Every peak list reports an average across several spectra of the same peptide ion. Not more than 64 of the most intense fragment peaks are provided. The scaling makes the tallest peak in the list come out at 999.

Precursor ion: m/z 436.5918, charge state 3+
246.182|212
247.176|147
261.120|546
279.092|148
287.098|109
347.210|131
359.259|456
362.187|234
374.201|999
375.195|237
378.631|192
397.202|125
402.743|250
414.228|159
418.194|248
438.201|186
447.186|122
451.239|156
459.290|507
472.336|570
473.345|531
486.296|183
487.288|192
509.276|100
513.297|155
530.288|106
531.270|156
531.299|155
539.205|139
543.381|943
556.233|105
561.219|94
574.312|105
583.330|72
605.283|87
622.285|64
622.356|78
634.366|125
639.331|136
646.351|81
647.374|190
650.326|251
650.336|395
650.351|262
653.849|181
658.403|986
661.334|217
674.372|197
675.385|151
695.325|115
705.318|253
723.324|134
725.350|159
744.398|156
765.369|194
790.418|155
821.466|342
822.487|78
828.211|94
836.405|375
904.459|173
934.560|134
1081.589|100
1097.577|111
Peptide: LPYIYN(+0.98)ALIVK (99%)
PTMs: deamidation on N6 | Molecular formula: C65H102N12O16 | Intensity explained: 49% | Stretches of unproven order: L1-P2, V10-K11
What each peak is: y2+ = 246.182; int. PY = 261.120; int. YN(+0.98) = 279.092; y3+ = 359.259; b3+ = 374.201; a4+ = 459.290; y4+ = 472.336; b4+ = 487.288; y5+ = 543.381; a5+ = 622.356; b5+ = 650.351; y6+ = 658.403; int. PYIYN(+0.98)A = 723.324; b6+ = 765.369; y7+ = 821.466; b7+ = 836.405; y8+ = 934.560; y9+ = 1097.577

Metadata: The sample derives from Zea mays. The peptide ions were fragmented by CID.